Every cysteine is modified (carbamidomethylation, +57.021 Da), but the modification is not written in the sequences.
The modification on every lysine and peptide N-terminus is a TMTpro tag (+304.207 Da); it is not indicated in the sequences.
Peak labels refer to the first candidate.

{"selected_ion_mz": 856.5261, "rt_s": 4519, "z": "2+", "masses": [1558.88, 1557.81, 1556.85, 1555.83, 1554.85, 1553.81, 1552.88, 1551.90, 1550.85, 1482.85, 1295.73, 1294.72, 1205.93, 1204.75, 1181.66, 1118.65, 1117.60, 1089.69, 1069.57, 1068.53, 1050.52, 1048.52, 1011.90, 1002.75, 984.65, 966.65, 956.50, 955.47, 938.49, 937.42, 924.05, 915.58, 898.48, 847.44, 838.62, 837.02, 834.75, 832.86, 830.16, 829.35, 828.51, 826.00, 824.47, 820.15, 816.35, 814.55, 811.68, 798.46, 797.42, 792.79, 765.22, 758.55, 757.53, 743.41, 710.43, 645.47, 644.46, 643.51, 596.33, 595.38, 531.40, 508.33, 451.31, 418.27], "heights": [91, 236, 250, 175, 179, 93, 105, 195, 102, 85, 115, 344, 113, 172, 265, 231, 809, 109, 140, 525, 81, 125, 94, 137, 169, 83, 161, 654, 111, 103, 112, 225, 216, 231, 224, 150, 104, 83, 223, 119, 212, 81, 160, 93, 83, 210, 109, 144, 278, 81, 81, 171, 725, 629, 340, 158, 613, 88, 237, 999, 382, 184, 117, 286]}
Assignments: 451.31 (y1); 508.33 (y2); 595.38 (y3); 710.43 (y4); 797.42 (y5); 898.48 (y6); 955.47 (y7); 1068.53 (y8); 1181.66 (y9); 1294.72 (y10); 418.27 (b1); 531.40 (b2); 644.46 (b3); 757.53 (b4); 814.55 (b5); 915.58 (b6); 1002.75 (b7); 1117.60 (b8); 1204.75 (b9); 938.49 (y7-NH3); 1050.52 (y8-H2O); 984.65 (b7-H2O); 1089.69 (a8); 847.44 (precursor-H2O++); 596.33 (y3 isotope); 645.47 (b3 isotope); 758.55 (b4 isotope); 798.46 (y5 isotope); 956.50 (y7 isotope); 1069.57 (y8 isotope); 1118.65 (b8 isotope); 1205.93 (b9 isotope); 1295.73 (y10 isotope)
Potential peptides: {"LLLLGTSN[+0.9840]SGK": "secure"}
Modified residues: deamidation on N8
Theoretical neutral mass: 1711.0377 Da
Mass error: -0.0 ppm
Intensity explained: 68%
Cleavages seen: 10 of 10
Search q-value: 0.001
Protein match: Guanine nucleotide-binding protein G(z) subunit alpha (GNAZ, P19086)
Protein positions: 36-46
Neutral mass: 1711.038 Da
Order not shown by the fragments: none

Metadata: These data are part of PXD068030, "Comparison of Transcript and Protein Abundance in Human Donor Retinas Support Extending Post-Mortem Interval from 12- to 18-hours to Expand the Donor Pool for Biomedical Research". Sample organism: Homo sapiens. Experimental condition: material: retina (macular punch inferior to fovea); mixed in multiplex: post-mortem interval 12 h and 18 h, 7 donors; fraction: high pH fraction 35% acetonitrile. Digestion protease: trypsin. Spectra from Orbitrap Eclipse, fragmentation method CID. Fragments were measured at unit resolution, so match them within 0.5 m/z.